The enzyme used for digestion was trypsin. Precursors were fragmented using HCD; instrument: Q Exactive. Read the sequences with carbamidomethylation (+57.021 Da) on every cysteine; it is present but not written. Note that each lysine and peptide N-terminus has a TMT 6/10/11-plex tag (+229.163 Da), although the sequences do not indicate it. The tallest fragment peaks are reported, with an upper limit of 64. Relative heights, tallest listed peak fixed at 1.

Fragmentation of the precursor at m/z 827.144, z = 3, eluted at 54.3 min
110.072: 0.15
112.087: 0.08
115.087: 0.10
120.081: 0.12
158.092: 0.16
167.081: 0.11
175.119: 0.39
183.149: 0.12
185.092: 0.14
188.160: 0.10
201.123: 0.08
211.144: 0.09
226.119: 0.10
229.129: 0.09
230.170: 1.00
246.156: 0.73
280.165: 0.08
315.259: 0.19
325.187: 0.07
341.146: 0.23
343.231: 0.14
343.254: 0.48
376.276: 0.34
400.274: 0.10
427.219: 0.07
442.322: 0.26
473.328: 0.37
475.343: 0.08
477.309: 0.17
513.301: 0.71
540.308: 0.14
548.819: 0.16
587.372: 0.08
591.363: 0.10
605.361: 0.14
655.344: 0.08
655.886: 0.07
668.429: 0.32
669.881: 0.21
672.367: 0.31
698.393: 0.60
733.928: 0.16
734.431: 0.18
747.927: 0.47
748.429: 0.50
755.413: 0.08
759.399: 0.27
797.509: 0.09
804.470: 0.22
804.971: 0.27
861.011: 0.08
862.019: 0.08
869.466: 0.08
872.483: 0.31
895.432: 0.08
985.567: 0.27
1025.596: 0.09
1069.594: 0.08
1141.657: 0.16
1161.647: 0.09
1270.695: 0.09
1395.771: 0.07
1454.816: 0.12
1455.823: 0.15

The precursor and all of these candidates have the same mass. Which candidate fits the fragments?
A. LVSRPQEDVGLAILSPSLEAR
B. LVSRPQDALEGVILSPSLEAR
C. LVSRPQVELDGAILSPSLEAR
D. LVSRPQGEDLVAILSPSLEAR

Answer: B, LVSRPQDALEGVILSPSLEAR. How many b and y ions match? 12 for A, 22 for B, 12 for C and 13 for D.

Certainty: 99%
Fragment ions: 112.087 is Imm-R-NH3 | 158.092 is y1-NH3 | 167.081 is SP-H2O internal | 175.119 is y1 | 185.092 is SP internal | 201.123 is LS internal | 226.119 is PQ internal | 229.129 is y2-NH3 | 230.170 is whole tag | 246.156 is y2 | 315.259 is a1 | 341.146 is PQD internal | 343.231 is b4 2+ | 343.254 is b1 | 427.219 is PSLE internal | 442.322 is b2 | 513.301 is b7 2+ | 540.308 is b8-NH3 2+ | 548.819 is b8 2+ | 605.361 is b9 2+ | 655.344 is y6-NH3 | 668.429 is b4-NH3 | 669.881 is b10 2+ | 672.367 is y6 | 698.393 is b11 2+ | 747.927 is b12 2+ | 748.429 is b12 2+ M+1 | 759.399 is y7 | 804.470 is b13 2+ | 804.971 is b13 2+ M+1 | 861.011 is b14 2+ | 872.483 is y8 | 985.567 is y9 | 1025.596 is b7 | 1141.657 is y11 | 1270.695 is y12 | 1395.771 is b11 | 1454.816 is y14 | 1455.823 is y14 M+1